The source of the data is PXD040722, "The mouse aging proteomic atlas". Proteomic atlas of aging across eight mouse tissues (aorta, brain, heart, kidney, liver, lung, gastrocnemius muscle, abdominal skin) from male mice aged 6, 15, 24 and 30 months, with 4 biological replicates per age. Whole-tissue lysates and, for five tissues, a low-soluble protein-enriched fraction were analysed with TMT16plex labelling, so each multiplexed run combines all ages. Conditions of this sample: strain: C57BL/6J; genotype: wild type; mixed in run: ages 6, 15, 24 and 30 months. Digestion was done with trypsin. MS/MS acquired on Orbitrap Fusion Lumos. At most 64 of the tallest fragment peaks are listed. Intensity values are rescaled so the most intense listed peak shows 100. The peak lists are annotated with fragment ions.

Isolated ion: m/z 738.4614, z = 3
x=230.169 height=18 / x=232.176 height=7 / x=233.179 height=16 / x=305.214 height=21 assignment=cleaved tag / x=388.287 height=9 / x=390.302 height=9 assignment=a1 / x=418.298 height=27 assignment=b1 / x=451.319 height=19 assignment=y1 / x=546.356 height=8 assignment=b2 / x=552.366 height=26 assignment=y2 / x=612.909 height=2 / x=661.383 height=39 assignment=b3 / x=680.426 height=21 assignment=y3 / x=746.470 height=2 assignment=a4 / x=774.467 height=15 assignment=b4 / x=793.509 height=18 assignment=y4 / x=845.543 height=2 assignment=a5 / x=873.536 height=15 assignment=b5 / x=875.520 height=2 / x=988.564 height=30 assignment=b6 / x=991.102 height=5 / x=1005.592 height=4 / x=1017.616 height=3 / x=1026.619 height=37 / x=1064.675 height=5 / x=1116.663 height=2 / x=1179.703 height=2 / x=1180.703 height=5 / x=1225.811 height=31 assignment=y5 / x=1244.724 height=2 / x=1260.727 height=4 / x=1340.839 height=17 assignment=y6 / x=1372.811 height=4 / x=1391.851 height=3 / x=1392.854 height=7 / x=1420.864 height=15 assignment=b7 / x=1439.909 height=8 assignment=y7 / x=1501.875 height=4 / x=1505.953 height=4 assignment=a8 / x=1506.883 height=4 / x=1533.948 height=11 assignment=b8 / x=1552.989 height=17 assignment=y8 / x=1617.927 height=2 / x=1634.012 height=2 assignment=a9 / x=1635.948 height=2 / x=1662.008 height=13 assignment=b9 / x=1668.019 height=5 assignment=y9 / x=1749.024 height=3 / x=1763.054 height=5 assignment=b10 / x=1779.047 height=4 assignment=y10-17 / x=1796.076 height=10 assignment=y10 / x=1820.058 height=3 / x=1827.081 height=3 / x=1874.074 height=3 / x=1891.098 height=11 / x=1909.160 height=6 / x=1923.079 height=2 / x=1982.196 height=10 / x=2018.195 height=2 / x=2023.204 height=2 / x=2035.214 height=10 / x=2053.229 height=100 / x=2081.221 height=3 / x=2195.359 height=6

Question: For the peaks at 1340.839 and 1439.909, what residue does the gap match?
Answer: Delta = 99.070; match: valine (V) (residue mass 99.068).

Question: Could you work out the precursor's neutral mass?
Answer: From (m/z − 1.00728) × 3 we get 2212.362 Da.

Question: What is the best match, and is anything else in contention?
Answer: [TMTpro]-LQDLVDK[TMTpro]LQTK[TMTpro], 99%

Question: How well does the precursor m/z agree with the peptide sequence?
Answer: Since the calculated m/z is 738.4610, the error works out to +0.5 ppm.